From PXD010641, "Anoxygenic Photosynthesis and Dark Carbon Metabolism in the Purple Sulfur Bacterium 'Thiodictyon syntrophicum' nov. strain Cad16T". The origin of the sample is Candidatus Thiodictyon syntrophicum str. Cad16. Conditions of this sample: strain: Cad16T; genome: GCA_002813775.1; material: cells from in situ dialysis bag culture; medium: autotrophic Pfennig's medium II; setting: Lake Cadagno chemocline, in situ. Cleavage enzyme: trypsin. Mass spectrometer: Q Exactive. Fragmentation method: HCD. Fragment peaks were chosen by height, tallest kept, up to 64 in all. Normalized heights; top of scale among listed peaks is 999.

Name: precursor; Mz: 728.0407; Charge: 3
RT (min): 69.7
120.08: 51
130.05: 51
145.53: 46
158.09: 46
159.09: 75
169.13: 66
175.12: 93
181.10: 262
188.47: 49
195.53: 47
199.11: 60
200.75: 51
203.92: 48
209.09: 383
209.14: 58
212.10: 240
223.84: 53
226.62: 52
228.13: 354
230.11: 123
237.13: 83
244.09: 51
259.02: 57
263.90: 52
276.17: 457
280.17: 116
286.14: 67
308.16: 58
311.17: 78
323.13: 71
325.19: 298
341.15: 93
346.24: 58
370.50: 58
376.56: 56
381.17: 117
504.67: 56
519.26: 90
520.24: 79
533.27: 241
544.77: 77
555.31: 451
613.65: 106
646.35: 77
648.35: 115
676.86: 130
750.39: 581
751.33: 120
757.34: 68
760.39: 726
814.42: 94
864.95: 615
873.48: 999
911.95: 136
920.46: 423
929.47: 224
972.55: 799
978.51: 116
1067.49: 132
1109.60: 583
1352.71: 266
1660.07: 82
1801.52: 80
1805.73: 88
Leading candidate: EPVQTQFGWHVINLQETR (confident, 99%)
Calculated monoisotopic mass: 2181.0967 Da
Precursor mass error: +1.6 ppm
Intensity explained: 76%
Bond coverage: 14 of 17
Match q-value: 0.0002
Neutral mass: 2181.100 Da
Stretches of unproven order: E1-P2, V3-Q4, Q15-E16
Peak labels: imm F at 120.08; y1-NH3 at 158.09; imm W at 159.09; y1 at 175.12; a2 at 199.11; b2-H2O at 209.09; internal HV-CO at 209.14; internal QT-H2O at 212.10; internal VQ at 228.13; internal QT at 230.11; internal HV at 237.13; y2 at 276.17; b3-H2O at 308.16; internal PVQ at 325.19; internal GWH at 381.17; y4 at 533.27; y9²⁺ at 555.31; y5 at 646.35; y10²⁺ at 648.35; y11²⁺ at 676.86; y12²⁺ at 750.39; y6 at 760.39; y13²⁺ at 814.42; y14²⁺ at 864.95; y7 at 873.48; y15-NH3²⁺ at 920.46; y8 at 972.55; y16²⁺ at 978.51; y9 at 1109.60; y11 at 1352.71